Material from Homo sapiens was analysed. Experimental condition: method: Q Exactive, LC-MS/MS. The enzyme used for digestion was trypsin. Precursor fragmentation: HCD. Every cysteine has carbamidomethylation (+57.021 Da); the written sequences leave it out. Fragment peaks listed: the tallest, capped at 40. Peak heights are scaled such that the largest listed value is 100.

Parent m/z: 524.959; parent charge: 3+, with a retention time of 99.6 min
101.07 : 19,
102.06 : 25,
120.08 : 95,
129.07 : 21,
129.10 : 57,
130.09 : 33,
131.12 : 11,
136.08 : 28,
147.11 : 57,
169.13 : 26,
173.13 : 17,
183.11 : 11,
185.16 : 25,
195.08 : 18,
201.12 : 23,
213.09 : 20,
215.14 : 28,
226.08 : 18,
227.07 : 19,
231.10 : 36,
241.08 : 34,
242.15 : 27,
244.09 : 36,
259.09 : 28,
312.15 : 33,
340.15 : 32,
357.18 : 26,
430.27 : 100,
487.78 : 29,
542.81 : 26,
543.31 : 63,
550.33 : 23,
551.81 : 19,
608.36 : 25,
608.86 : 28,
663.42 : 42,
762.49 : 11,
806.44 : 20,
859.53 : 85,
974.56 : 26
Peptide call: EEVLQDPVLKQFK 0.99
Modified residues: none
Chemical formula: C72H117N17O22
Explained intensity: 75%
Bond coverage: 9 of 12
From protein: Dehydrogenase/reductase SDR family member 1 (DHRS1, Q96LJ7)
Stretches of unproven order: K10-F12
Peaks accounted for: 430.27 y7^2+, 120.08 imm. F, 859.53 y7, 147.11 y1, 129.10 y1-H2O, 663.42 y5, 244.09 QD internal, 231.10 a2, 241.08 b2-H2O, 130.09 y1-NH3, 312.15 DPV internal, 340.15 b3-H2O, 487.78 y8^2+, 608.86 y10^2+ isotope, 259.09 b2, 242.15 LQ internal, 542.81 y9-H2O^2+, 357.18 LQD internal, 974.56 y8, 608.36 y10^2+, 102.06 a1, 550.33 y4, 213.09 DP internal, 101.07 imm. Q, 551.81 y9^2+, 762.49 y6